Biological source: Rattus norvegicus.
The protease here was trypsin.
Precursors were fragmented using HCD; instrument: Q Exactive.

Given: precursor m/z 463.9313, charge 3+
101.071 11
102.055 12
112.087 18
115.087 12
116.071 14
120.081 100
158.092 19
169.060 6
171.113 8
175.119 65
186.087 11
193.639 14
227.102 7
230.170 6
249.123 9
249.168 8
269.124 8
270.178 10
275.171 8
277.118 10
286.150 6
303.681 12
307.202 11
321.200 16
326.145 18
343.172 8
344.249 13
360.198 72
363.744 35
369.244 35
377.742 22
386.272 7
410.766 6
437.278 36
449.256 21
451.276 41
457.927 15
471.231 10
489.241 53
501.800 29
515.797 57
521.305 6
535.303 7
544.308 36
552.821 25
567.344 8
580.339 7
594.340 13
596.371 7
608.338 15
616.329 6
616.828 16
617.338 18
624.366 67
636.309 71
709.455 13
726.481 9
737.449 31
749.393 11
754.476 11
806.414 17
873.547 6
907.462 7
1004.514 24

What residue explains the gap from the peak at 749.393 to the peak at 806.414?
Observed difference: 57.021. Matching residue: glycine (G). Residue mass: 57.021.

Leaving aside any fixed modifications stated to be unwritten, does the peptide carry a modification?
Yes, report a TMT 6/10/11-plex tag on the N-terminus.

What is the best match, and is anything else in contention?
1. (+229.16)-RPTGLFEGQR (99%)

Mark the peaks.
{"120.081": "imm(F)", "360.198": "y_3", "636.309": "y_5", "624.366": "b_4-NH3", "175.119": "y_1", "515.797": "b_7^2+", "489.241": "y_4", "451.276": "b_6^2+", "544.308": "b_8^2+", "737.449": "b_5-NH3", "1004.514": "y_9", "377.742": "b_5^2+", "158.092": "y_1-NH3", "112.087": "imm(R-NH3)", "806.414": "y_7", "321.200": "b_4^2+", "457.927": "parent-H2O^3+", "608.338": "b_9^2+", "193.639": "b_1^2+", "102.055": "imm(E)", "754.476": "b_5", "101.071": "imm(Q)", "749.393": "y_6", "186.087": "int GQ", "277.118": "int FE", "471.231": "y_4-H2O", "249.123": "int FE-CO", "726.481": "a_5", "567.344": "b_3-NH3", "171.113": "int GL", "343.172": "y_3-NH3", "907.462": "y_8", "535.303": "b_8-H2O^2+", "386.272": "b_1", "286.150": "y_2-NH3", "230.170": "whole tag"}

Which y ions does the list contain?
y1, y3, y4, y5, y6, y7, y8 and y9.